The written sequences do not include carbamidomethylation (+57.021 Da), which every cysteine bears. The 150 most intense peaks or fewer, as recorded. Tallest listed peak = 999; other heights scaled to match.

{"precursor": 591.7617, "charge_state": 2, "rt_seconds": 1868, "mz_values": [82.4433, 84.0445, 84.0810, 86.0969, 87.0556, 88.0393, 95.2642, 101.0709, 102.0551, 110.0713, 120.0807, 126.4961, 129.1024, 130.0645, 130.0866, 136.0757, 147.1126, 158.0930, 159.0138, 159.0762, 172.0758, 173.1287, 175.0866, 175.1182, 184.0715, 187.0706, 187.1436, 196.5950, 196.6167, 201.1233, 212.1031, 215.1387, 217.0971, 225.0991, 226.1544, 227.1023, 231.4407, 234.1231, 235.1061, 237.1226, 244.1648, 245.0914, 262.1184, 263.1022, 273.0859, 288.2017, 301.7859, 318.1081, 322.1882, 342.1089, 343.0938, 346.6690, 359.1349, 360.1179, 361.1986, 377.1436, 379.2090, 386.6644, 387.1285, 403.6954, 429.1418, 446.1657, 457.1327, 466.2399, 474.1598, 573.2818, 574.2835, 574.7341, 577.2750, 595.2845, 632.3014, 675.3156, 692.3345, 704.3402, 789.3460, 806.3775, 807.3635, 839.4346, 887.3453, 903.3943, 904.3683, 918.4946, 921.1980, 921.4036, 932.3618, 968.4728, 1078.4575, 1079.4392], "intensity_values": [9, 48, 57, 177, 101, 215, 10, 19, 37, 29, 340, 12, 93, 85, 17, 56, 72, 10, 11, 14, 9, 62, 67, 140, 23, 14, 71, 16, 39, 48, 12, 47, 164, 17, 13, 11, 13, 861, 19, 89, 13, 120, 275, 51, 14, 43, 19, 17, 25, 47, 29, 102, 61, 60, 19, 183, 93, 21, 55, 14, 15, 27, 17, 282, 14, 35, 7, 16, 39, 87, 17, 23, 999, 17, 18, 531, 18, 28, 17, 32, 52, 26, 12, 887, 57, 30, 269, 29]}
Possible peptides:
* NFDNPESGFR (confidence 0.99)
Mods: none | Formula: C51H71N15O18 | Calculated monoisotopic mass: 1181.5102 Da | Backbone bonds with an ion: 8 of 9 | Taxon: Sordaria macrospora | Precursor neutral mass: 1181.509 Da
Peaks accounted for:
84.0445: immonium E-H2O
87.0556: a1
88.0393: immonium D
102.0551: immonium E
120.0807: immonium F
158.0930: y1-NH3
175.1182: y1
212.1031: internal NP
227.1023: internal PE
234.1231: a2
235.1061: internal FD-CO
245.0914: b2-NH3
262.1184: b2
263.1022: internal FD
322.1882: y2
346.6690: y6 2+
359.1349: b3-H2O
360.1179: b3-NH3
361.1986: y3-H2O
377.1436: b3
379.2090: y3
403.6954: y7 2+
466.2399: y4
474.1598: b4-NH3
577.2750: y5-H2O
595.2845: y5
675.3156: y6-NH3
692.3345: y6
789.3460: y7-NH3
806.3775: y7
903.3943: y8-H2O
904.3683: y8-NH3
921.4036: y8

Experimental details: Origin (species): Sordaria macrospora. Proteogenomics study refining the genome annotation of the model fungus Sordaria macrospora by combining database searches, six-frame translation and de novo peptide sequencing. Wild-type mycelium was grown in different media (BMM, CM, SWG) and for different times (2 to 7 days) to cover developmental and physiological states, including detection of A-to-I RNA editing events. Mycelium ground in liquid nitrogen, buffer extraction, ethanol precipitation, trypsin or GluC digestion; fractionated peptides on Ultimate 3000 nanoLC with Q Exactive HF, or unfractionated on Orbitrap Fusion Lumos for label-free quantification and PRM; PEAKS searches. Conditions of this sample: strain: R19027 (wild type); genotype: wild type; genome: PRJNA391581; material: mycelium; time: 7 days; medium: BMM liquid medium; method: trypsin digestion, pH 8. Digestion of the proteins employed trypsin.